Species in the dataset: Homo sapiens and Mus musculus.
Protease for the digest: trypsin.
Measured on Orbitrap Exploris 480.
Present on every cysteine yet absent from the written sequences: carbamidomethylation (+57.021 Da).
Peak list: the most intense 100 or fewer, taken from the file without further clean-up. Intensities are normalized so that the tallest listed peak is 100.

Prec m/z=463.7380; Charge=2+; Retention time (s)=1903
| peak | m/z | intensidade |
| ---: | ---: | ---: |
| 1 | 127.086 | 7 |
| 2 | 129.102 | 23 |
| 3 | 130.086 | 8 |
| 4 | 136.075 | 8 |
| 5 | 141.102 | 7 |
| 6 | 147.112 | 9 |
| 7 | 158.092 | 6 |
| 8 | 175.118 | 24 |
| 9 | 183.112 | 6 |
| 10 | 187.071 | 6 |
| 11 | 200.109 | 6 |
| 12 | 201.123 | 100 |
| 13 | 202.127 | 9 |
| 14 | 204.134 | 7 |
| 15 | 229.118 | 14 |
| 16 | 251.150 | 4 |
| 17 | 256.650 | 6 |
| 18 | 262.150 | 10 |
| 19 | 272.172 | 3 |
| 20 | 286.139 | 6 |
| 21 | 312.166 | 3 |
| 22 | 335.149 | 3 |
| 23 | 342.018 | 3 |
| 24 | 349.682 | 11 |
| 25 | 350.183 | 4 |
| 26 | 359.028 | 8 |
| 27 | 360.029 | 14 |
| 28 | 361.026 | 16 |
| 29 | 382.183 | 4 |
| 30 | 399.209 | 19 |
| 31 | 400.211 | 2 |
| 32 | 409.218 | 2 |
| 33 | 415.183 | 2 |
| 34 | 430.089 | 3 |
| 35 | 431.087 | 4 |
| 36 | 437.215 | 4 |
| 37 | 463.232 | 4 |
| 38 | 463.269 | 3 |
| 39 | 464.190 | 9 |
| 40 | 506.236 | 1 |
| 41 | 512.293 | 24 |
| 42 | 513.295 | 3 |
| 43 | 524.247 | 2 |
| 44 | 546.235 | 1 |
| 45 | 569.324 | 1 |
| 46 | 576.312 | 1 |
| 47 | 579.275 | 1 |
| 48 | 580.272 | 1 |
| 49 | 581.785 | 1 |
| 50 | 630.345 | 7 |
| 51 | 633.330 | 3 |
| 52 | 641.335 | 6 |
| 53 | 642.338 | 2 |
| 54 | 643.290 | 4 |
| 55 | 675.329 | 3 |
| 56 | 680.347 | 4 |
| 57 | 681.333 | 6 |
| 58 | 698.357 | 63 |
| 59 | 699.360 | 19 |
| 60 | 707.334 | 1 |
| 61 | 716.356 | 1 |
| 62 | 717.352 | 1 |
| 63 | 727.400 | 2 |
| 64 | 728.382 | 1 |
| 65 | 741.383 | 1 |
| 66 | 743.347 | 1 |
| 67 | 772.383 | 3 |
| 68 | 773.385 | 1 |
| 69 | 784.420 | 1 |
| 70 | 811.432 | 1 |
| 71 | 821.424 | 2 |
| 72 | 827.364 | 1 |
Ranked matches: {"DLGEIHSR": "99%"}
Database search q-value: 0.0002; Measured neutral mass: 925.461 Da; Residues whose order the peaks leave open: D1-L2
Fragment matches:
201.123 → a2
698.357 → y6
512.293 → y4
175.118 → y1
399.209 → y3
699.360 → y6 isotope
229.118 → b2
349.682 → y6^2+
262.150 → y2
202.127 → a2 isotope
286.139 → b3
187.071 → internal GE
256.650 → y4^2+
641.335 → y5
681.333 → y6-NH3
158.092 → y1-NH3
680.347 → y6-H2O
382.183 → y3-NH3
437.215 → internal GEIH
350.183 → y6^2+ isotope
251.150 → internal IH
312.166 → y5-H2O^2+
513.295 → y4 isotope
400.211 → y3 isotope
415.183 → b4
642.338 → y5 isotope